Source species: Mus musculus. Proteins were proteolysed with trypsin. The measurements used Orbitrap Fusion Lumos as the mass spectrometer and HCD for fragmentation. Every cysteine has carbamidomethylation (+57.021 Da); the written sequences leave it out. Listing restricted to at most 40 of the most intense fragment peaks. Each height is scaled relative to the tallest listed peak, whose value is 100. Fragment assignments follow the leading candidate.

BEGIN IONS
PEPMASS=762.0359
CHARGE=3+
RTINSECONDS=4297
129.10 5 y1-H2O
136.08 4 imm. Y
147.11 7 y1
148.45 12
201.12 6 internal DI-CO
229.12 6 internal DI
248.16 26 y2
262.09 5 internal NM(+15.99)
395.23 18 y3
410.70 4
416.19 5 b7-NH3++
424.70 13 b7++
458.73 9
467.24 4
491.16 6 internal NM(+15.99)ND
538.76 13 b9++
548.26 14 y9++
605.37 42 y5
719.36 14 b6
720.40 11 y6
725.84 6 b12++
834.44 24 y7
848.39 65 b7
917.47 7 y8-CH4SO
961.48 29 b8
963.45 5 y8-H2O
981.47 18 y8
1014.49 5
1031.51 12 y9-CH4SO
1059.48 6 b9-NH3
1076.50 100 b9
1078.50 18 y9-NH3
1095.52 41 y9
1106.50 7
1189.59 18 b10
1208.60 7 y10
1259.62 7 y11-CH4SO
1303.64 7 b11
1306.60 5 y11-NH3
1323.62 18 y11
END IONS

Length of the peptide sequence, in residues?
It has 19 residues.

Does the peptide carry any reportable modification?
Yes, oxidation on M12.

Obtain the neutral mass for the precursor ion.
2283.086 Da = 3 × (m/z − 1.00728).

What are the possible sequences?
GYRDINEIDINM(+15.99)NDPLFTK (confidence 99%)

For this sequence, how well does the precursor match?
Theoretical m/z = 762.0353, thus error = +0.8 ppm.

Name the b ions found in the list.
b6, b7, b8, b9, b10, b11 and b12.